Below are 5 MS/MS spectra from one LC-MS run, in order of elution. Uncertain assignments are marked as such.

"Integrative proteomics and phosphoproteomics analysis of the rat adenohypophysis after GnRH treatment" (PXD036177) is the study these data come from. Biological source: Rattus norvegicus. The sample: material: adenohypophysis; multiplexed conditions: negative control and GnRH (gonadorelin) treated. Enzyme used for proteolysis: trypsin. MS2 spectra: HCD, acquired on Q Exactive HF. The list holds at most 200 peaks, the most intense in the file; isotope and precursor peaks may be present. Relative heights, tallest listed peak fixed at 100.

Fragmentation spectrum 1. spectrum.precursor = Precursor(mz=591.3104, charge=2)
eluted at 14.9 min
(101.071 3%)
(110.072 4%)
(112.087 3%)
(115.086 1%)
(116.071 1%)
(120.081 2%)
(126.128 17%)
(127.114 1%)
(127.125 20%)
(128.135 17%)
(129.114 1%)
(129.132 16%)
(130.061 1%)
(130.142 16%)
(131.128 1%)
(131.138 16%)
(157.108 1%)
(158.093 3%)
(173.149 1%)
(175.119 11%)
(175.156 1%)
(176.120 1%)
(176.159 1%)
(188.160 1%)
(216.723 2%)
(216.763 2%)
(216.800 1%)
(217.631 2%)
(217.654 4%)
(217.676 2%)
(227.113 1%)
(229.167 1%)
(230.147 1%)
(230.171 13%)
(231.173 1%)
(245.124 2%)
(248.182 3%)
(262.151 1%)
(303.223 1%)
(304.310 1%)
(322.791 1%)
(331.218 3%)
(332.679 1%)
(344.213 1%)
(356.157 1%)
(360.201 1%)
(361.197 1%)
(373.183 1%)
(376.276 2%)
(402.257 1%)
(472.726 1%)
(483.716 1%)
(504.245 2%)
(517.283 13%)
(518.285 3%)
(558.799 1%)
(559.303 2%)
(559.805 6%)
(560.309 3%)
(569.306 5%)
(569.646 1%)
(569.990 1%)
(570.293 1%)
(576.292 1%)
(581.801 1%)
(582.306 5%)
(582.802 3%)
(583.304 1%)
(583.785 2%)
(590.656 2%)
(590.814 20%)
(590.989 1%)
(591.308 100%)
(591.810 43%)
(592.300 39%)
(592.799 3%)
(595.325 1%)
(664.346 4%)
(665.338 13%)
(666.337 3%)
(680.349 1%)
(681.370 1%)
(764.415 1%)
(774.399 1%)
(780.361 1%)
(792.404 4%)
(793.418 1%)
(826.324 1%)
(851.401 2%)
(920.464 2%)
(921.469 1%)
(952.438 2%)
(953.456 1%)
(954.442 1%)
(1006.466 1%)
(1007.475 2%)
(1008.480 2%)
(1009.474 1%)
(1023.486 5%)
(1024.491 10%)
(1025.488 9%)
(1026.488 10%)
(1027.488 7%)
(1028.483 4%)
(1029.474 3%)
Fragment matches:
  175.119 y1 +R
  262.151 y2 +S
  665.338 y5 +FQQ
  780.361 y6 +D
  851.401 y7 +A
  331.218 b1 +[TMT6plex]-T
  402.257 b2 +A
  517.283 b3 +D
  664.346 b4 +F
  792.404 b5 +Q
  920.464 b6 +Q
  157.108 y1-H2O
  158.093 y1-NH3
  245.124 y2-NH3
  373.183 y3-NH3
  774.399 b5-H2O
  303.223 a1
  764.415 a5
  582.306 precursor-H2O++
  591.308 precursor++
  101.071 imm. Q
  112.087 imm. R-NH3
  120.081 imm. F
  129.114 imm. R
  230.171 tag ion
  126.128 reporter ion
  127.125 reporter ion
  128.135 reporter ion
  129.132 reporter ion
  130.142 reporter ion
  131.138 reporter ion
  176.120 y1 13C
  231.173 tag ion 13C
  518.285 b3 13C
  582.802 precursor-H2O++ 13C
  583.304 precursor-H2O++ 13C2
  591.810 precursor++ 13C
  666.337 y5 13C
  921.469 b6 13C
ID: [TMT6plex]-TADFQQSR
P(correct): 99%
Theoretical neutral mass: 1180.6039 Da | Explained intensity: 64% | Peptide ends: one end was not made by the enzyme | Order taken from the database: none

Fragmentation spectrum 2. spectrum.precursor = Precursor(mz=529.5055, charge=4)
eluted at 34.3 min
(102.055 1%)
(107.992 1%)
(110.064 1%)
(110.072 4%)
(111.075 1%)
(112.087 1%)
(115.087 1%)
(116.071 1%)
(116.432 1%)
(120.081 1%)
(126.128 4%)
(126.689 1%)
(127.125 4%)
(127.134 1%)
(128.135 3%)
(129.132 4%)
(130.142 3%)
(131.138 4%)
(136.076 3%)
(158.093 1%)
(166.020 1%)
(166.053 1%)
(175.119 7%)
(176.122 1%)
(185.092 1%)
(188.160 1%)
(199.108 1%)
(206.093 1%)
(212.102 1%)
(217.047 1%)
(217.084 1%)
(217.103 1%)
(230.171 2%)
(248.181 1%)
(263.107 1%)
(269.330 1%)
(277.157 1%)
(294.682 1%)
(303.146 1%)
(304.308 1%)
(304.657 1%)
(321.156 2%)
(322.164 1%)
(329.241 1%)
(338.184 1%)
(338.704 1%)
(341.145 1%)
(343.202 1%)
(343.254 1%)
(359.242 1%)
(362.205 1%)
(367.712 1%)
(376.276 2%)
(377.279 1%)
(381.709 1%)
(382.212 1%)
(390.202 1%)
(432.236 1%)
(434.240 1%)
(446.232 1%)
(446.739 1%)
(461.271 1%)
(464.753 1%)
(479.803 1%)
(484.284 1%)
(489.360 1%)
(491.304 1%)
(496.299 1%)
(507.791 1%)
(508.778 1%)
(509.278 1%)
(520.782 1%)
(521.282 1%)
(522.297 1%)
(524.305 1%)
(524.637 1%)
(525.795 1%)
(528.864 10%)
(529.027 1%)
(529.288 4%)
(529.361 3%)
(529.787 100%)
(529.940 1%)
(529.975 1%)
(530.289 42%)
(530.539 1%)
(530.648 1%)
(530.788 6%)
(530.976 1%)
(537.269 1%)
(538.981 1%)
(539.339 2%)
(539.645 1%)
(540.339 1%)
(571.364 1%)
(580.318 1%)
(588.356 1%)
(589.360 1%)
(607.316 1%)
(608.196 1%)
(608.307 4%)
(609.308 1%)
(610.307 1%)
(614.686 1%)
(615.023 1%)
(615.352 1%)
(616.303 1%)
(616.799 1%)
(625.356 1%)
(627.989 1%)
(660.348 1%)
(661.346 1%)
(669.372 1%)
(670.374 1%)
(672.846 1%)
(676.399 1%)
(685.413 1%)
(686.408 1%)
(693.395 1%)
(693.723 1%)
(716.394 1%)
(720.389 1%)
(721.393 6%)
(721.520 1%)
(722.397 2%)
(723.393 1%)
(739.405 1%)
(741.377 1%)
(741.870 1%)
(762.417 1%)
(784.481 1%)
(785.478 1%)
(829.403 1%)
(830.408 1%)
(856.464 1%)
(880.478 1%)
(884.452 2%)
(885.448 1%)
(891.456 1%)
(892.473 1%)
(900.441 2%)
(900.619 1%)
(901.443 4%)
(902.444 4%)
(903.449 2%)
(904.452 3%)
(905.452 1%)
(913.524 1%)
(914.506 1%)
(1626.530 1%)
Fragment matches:
  166.053 y1 +M[Oxidation]
  263.107 y2 +P
  524.305 b2 +[TMT6plex]-FF
  625.356 b3 +T
  762.417 b4 +H
  381.709 b4++
  891.456 b5 +E
  446.232 b5++
  616.303 b8++ +PQD
  672.846 b9++ +I
  741.377 b10++ +H
  199.108 y2-CH4SO
  102.055 imm. E
  110.072 imm. H
  120.081 imm. F
  230.171 tag ion
  126.128 reporter ion
  127.125 reporter ion
  127.134 reporter ion
  128.135 reporter ion
  129.132 reporter ion
  130.142 reporter ion
  131.138 reporter ion
  111.075 imm. H 13C
  382.212 b4++ 13C
ID: [TMT6plex]-FFTHEPQDIHHFSPM[Oxidation]
P(correct): 70%

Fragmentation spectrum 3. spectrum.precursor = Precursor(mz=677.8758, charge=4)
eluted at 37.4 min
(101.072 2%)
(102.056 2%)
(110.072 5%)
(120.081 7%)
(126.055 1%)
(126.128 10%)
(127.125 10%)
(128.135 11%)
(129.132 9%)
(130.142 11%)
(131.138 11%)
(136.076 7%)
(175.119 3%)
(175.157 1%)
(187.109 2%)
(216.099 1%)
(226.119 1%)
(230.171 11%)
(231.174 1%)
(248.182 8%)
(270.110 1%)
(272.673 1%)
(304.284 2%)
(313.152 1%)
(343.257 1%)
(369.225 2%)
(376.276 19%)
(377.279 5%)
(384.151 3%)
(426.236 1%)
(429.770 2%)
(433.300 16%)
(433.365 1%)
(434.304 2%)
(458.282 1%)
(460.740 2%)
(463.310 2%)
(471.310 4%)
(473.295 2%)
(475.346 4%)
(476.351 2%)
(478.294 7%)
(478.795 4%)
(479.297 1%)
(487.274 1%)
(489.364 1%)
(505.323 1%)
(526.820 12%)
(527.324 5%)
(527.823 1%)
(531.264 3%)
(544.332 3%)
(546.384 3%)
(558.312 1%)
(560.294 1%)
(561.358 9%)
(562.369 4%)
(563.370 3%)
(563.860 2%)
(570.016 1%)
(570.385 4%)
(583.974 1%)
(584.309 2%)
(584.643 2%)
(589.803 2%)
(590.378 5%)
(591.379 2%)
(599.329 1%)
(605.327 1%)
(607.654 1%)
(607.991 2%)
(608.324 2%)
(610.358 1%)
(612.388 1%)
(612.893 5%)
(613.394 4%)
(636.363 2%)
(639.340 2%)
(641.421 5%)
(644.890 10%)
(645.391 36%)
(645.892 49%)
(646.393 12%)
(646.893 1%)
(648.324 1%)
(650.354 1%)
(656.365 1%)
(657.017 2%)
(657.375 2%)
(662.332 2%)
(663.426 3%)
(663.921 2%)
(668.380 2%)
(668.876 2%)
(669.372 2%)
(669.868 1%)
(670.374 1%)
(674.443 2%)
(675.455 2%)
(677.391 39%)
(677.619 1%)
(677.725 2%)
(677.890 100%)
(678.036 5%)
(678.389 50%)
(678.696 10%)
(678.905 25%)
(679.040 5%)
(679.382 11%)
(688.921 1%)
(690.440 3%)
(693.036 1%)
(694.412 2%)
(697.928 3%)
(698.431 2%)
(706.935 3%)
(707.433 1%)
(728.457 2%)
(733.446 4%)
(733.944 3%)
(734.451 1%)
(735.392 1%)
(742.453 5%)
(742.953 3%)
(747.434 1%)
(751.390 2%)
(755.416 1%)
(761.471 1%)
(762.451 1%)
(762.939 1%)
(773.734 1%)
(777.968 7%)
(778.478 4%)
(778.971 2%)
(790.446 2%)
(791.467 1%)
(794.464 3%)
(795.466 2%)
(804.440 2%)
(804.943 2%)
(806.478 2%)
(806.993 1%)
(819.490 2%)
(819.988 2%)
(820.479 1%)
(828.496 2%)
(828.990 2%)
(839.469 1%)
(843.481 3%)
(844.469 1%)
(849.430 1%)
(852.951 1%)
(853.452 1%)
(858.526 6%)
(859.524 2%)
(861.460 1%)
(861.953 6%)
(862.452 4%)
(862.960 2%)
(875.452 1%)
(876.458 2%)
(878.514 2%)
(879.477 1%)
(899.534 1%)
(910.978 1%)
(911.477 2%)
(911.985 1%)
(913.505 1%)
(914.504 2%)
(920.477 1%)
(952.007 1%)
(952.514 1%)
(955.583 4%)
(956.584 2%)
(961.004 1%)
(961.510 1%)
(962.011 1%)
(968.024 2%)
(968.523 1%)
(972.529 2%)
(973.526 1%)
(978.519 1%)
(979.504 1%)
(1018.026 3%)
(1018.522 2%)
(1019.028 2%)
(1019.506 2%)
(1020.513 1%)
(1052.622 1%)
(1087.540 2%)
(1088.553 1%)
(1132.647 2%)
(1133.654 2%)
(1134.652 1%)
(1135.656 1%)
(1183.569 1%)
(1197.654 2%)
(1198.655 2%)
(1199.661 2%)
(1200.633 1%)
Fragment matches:
  376.276 y1 +K[TMT6plex]
  433.300 y2 +G
  561.358 y3 +Q
  674.443 y4 +L
  343.257 b1 +[TMT6plex]-L
  471.310 b2 +Q
  570.385 b3 +V
  641.421 b4 +A
  728.457 b5 +S
  843.481 b6 +D
  972.529 b7 +E
  1087.540 b8 +N[Deamidated]
  804.440 b10++ +YK[TMT6plex]
  861.953 b11++ +D
  961.004 b13++ +PT
  1018.026 b14++ +N
  544.332 y3-NH3
  272.673 y3-NH3++
  852.951 b11-H2O++
  853.452 b11-NH3++
  952.007 b13-H2O++
  313.152 PTN internal
  426.236 PTNL internal
  751.390 N[Deamidated]YK[TMT6plex]D internal
  101.072 imm. Q
  102.056 imm. E
  136.076 imm. Y
  230.171 tag ion
  126.128 reporter ion
  127.125 reporter ion
  128.135 reporter ion
  129.132 reporter ion
  130.142 reporter ion
  131.138 reporter ion
  231.174 tag ion 13C
  377.279 y1 13C
  434.304 y2 13C
  804.943 b10++ 13C
  862.452 b11++ 13C
  862.960 b11++ 13C2
  952.514 b13-H2O++ 13C
  961.510 b13++ 13C
  962.011 b13++ 13C2
  973.526 b7 13C
  1018.522 b14++ 13C
  1019.028 b14++ 13C2
ID: [TMT6plex]-LQVASDEN[Deamidated]YK[TMT6plex]DPTNLQGK[TMT6plex]
P(correct): 98%
Theoretical neutral mass: 2707.4637 Da | Explained intensity: 24% | Order taken from the database: Y9-K10, P12-T13

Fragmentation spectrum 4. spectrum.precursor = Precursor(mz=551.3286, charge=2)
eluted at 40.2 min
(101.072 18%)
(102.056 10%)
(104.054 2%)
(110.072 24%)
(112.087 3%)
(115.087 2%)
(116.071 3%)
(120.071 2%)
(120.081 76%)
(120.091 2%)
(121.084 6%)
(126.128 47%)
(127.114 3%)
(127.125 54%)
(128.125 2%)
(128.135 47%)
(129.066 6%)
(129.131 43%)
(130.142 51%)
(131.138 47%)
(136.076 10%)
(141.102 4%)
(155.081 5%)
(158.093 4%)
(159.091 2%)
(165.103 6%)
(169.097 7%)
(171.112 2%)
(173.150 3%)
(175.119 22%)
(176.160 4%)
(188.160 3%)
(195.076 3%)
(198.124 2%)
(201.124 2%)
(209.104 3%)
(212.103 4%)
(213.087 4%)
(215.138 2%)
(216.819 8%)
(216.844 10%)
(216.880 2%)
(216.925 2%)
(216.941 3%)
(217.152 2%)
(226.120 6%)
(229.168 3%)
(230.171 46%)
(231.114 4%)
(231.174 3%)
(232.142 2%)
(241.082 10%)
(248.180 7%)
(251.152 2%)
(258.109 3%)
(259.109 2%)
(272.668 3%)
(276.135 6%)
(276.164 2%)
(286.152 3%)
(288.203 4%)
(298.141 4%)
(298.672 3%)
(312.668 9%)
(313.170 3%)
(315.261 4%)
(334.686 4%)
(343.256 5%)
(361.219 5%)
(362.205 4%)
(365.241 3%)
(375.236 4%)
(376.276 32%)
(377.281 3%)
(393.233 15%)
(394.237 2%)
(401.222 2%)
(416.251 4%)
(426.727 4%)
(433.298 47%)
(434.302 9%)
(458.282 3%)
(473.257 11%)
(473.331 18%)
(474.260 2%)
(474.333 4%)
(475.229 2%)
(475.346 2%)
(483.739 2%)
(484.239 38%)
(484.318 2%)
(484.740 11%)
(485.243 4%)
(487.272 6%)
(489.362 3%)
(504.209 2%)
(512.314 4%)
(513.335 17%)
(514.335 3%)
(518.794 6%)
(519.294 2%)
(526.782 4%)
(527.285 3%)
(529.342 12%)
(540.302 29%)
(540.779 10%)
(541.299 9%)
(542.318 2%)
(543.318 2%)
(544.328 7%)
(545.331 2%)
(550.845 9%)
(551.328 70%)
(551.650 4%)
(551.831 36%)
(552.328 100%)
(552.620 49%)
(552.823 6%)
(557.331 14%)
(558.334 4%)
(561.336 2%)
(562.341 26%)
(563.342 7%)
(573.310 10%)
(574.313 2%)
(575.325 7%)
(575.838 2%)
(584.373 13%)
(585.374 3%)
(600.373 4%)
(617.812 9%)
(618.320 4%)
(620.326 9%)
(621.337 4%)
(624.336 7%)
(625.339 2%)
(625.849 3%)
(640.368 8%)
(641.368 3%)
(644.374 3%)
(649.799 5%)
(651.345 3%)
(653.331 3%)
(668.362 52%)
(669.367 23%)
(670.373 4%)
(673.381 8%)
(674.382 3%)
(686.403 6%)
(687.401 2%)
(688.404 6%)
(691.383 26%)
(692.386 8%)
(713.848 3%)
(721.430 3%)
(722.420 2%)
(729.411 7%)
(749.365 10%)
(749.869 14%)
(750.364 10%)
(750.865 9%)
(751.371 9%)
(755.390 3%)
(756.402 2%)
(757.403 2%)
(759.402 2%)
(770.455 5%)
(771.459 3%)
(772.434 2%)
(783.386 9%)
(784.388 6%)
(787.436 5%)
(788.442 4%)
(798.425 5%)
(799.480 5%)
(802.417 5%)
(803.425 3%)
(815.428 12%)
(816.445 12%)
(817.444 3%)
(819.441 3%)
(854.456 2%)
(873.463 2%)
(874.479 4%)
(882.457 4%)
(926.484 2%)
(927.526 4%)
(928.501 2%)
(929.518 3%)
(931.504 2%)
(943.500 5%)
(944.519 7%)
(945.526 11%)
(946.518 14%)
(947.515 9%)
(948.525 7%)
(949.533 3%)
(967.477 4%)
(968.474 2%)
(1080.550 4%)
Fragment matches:
  175.119 y1 +R
  529.342 y4 +LIQ
  644.374 y5 +D
  759.402 y6 +N[Deamidated]
  343.256 b1 +[TMT6plex]-L
  458.282 b2 +N[Deamidated]
  573.310 b3 +D
  799.480 b5 +LI
  158.093 y1-NH3
  286.152 y2-NH3
  512.314 y4-NH3
  315.261 a1
  542.318 precursor-H2O++
  551.328 precursor++
  101.072 imm. Q
  112.087 imm. R-NH3
  230.171 tag ion
  126.128 reporter ion
  127.125 reporter ion
  128.125 reporter ion
  128.135 reporter ion
  129.131 reporter ion
  130.142 reporter ion
  131.138 reporter ion
  231.174 tag ion 13C
  551.831 precursor++ 13C
  574.313 b3 13C
ID: [TMT6plex]-LN[Deamidated]DLIQR
P(correct): 80%

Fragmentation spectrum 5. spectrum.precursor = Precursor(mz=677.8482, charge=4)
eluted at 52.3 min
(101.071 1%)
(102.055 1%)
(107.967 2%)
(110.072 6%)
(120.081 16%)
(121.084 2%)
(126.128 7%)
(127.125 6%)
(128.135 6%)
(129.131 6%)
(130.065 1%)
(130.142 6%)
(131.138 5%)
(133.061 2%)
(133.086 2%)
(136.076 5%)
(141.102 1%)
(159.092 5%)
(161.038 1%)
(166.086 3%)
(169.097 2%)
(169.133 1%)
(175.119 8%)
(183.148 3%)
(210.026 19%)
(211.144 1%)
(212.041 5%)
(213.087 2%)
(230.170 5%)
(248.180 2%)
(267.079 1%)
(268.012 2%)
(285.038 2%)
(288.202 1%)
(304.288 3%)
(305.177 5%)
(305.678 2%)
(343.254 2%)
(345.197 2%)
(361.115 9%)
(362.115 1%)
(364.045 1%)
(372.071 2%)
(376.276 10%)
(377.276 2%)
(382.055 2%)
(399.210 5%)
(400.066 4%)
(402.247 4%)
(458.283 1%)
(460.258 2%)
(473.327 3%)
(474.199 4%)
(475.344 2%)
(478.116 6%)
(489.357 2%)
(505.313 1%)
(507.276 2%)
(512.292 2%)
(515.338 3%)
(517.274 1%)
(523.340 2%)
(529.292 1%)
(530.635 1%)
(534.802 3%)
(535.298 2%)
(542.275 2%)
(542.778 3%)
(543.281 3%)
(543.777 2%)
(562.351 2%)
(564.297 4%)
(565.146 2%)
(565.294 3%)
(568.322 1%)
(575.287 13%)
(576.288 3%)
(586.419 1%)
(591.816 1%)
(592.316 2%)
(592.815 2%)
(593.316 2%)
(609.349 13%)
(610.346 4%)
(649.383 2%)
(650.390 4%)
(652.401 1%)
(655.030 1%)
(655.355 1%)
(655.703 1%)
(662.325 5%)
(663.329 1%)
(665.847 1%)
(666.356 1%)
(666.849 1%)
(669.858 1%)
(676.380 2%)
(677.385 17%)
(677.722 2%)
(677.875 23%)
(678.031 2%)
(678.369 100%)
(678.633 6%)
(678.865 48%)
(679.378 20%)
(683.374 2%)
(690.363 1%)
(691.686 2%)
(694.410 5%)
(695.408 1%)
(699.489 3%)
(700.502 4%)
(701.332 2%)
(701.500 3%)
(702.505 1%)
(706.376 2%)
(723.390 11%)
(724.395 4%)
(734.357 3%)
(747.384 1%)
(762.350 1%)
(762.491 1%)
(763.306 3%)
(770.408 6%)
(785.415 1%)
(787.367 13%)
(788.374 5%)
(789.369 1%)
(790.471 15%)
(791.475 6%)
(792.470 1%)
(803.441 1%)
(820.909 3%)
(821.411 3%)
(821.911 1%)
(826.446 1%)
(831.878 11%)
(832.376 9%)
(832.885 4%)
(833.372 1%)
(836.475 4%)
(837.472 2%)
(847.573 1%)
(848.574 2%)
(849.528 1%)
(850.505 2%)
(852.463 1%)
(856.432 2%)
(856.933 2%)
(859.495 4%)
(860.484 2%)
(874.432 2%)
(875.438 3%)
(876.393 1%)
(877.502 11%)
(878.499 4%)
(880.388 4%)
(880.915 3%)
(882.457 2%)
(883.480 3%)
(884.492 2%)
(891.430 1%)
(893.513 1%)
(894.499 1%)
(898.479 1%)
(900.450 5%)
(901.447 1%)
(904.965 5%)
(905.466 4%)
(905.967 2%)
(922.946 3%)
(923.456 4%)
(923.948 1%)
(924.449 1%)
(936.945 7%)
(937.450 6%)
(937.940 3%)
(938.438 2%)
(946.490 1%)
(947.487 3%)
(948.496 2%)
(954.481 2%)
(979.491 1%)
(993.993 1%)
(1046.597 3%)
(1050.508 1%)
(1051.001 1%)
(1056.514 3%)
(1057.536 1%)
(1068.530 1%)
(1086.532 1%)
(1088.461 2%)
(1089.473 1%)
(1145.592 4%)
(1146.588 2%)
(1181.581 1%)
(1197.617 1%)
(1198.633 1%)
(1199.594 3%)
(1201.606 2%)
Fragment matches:
  175.119 y1 +R
  399.210 y3 +SH
  512.292 y4 +I
  609.349 y5 +P
  305.177 y5++
  723.390 y6 +N
  836.475 y7 +I
  592.316 y10++ +D[Cation:Na]PL
  665.847 y11++ +F
  747.384 y12++ +Y
  820.909 y13++ +F
  856.432 y14++ +A
  904.965 y15++ +P
  460.258 b2 +[TMT6plex]-TE
  575.287 b3 +D
  787.367 b5 +PD
  900.450 b6 +L
  979.491 b7-H2O
  763.306 PAFYFD[Cation:Na] internal
  102.055 imm. E
  110.072 imm. H
  120.081 imm. F
  136.076 imm. Y
  230.170 tag ion
  126.128 reporter ion
  127.125 reporter ion
  128.135 reporter ion
  129.131 reporter ion
  130.142 reporter ion
  131.138 reporter ion
  121.084 imm. F 13C
  305.678 y5++ 13C
  576.288 b3 13C
  592.815 y10++ 13C
  593.316 y10++ 13C2
  724.395 y6 13C
  788.374 b5 13C
  821.411 y13++ 13C
  821.911 y13++ 13C2
  837.472 y7 13C
  856.933 y14++ 13C
  901.447 b6 13C
  905.466 y15++ 13C
  905.967 y15++ 13C2
ID: [TMT6plex]-TEDPDLPAFYFDPLINPISHR plus a sodium ion in place of a proton (+21.982 Da), site not determined
P(correct): 90%
Organism: Rattus norvegicus